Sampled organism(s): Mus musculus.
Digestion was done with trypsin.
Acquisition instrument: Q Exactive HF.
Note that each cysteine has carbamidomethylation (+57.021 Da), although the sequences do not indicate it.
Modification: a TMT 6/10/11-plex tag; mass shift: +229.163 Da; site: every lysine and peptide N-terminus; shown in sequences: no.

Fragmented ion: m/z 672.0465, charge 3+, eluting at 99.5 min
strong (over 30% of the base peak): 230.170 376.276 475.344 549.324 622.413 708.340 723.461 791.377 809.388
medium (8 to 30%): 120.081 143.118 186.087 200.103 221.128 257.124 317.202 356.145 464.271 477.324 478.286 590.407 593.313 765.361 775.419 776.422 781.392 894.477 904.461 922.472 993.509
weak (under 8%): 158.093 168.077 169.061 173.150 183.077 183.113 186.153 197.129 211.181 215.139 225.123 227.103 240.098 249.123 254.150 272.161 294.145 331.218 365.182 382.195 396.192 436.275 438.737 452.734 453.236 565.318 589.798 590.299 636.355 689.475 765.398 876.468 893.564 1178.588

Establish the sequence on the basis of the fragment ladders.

The precursor appears at m/z 672.0465 with charge 3+; its neutral mass is 2013.118 Da.

y series, C-terminal end first, starting from the mass of water plus a proton (19.018):
y1 376.276: +357.258 = K(+229.16)
y2 475.344: +99.068 = V
y3 622.413: +147.069 = F
y4 723.461: +101.048 = T
y6 893.564: +170.103 = a gap that could be A + V, or G + L/I
Gap from the last y ion to MH+: 1120.56 = an unresolved gap

Reading the b ions from the N-terminus, with a proton (1.007) as the start:
b1 317.202: +316.195 = S with the terminal +229.16
b2 464.271: +147.069 = F
b3 593.313: +129.042 = E
b4 708.340: +115.027 = D
b5 809.388: +101.048 = T
b6 922.472: +113.084 = L/I
b7 993.509: +71.037 = A
b9 1178.588: +185.079 = a gap that could be A + N, or G + Q

Across the two ladders, b 993.509 to the complement of y 893.564: 128.06 = Q
Across the two ladders, b 1178.588 to the complement of y 893.564: 57.02 = G
Across the two ladders, b 1178.588 to the complement of y 723.461: 113.08 = L/I

The peptide assignment is SFEDTIAQGITFVK, for which the calculated mass is 2013.119 Da. Caveat: nothing in these steps tells L from I.

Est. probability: 99%
Ions assigned:
* 376.276 = y1 +K
* 475.344 = y2 +V
* 622.413 = y3 +F
* 723.461 = y4 +T
* 893.564 = y6 +GI
* 317.202 = b1 +S
* 464.271 = b2 +F
* 593.313 = b3 +E
* 708.340 = b4 +D
* 809.388 = b5 +T
* 922.472 = b6 +I
* 993.509 = b7 +A
* 1178.588 = b9 +QG
* 791.377 = b5-H2O
* 904.461 = b6-H2O
* 436.275 = a2
* 565.318 = a3
* 781.392 = a5
* 894.477 = a6
* 158.093 = internal-QG-CO
* 186.087 = internal-QG
* 197.129 = internal-TI-H2O
* 200.103 = internal-AQ
* 215.139 = internal-TI
* 221.128 = internal-TF-CO
* 249.123 = internal-TF
* 254.150 = internal-GIT-H2O
* 257.124 = internal-AQG
* 272.161 = internal-GIT
* 120.081 = Imm-F
* 230.170 = cleaved tag